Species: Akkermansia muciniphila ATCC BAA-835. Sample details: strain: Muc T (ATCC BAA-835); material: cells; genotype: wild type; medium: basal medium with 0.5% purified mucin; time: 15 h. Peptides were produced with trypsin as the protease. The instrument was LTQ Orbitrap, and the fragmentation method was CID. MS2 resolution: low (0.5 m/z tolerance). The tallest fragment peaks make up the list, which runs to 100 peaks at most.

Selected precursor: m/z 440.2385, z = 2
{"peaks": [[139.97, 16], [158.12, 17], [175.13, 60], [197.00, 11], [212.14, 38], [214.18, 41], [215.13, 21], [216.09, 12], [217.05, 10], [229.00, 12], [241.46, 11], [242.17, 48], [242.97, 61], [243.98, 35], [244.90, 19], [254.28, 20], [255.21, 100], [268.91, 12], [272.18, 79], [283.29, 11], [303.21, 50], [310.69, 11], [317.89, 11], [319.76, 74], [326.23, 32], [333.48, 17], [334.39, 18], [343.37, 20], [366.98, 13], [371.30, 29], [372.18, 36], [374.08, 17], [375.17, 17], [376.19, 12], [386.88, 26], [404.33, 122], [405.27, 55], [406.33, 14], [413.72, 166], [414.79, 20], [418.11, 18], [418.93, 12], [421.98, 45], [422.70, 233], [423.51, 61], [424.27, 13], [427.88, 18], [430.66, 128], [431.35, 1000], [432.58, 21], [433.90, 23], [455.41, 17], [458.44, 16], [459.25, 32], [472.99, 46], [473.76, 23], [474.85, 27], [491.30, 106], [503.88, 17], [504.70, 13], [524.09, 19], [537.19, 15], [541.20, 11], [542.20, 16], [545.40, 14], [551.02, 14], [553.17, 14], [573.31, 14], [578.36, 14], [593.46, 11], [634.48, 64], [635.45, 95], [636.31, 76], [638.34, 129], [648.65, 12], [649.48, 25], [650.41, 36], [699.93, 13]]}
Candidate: QIFSTQR (near certain)
Chemical formula: C38H62N12O12
Explained intensity: 45%
Cleavages seen: 5 of 6
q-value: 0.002
From protein: Arginine--tRNA ligase (argS, B2UPU8)
Protein's organism: Akkermansia muciniphila
Observed mass: 878.462 Da
Residues the ladder does not order: Q1-I2
Explained peaks: 175.13 is y1, 303.21 is y2, 404.33 is y3, 491.30 is y4, 638.34 is y5, 319.76 is y5 2+, 242.17 is b2, 371.30 is b3-H2O, 372.18 is b3-NH3, 459.25 is b4-NH3, 214.18 is a2, 431.35 is p-H2O 2+